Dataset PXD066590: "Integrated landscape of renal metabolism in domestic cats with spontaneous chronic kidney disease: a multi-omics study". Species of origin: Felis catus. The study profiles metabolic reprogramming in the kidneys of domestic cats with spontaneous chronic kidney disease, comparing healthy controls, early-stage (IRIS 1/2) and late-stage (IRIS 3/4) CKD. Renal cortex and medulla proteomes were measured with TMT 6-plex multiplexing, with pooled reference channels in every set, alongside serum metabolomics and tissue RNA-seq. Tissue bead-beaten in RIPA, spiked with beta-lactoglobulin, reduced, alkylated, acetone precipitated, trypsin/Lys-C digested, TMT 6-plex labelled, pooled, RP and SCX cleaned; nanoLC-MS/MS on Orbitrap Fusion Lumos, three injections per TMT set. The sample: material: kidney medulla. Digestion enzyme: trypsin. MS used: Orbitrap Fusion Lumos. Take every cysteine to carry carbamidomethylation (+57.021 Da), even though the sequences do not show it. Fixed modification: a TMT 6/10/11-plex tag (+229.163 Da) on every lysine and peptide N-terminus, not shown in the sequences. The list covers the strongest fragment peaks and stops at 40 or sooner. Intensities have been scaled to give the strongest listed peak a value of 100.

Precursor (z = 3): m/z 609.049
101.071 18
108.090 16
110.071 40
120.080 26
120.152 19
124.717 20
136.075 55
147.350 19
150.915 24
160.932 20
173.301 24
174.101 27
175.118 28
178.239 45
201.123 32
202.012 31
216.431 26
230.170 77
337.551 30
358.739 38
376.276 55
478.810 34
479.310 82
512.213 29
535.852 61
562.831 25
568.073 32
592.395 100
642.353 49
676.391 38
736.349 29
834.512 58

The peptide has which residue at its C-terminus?
Arginine, written R.

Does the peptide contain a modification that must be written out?
No modification to report.

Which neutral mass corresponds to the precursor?
1824.125 Da, i.e. (m/z − 1.00728) × 3.

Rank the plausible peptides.
- KELQLIPEQLR - 0.98

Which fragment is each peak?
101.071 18 imm. Q
108.090 16 n/a
110.071 40 n/a
120.080 26 n/a
120.152 19 n/a
124.717 20 n/a
136.075 55 n/a
147.350 19 n/a
150.915 24 n/a
160.932 20 n/a
173.301 24 n/a
174.101 27 n/a
175.118 28 y1
178.239 45 n/a
201.123 32 n/a
202.012 31 n/a
216.431 26 n/a
230.170 77 intact tag
337.551 30 n/a
358.739 38 b2^2
376.276 55 n/a
478.810 34 n/a
479.310 82 b4^2
512.213 29 n/a
535.852 61 b5^2
562.831 25 n/a
568.073 32 n/a
592.395 100 b6^2
642.353 49 y5
676.391 38 n/a
736.349 29 n/a
834.512 58 n/a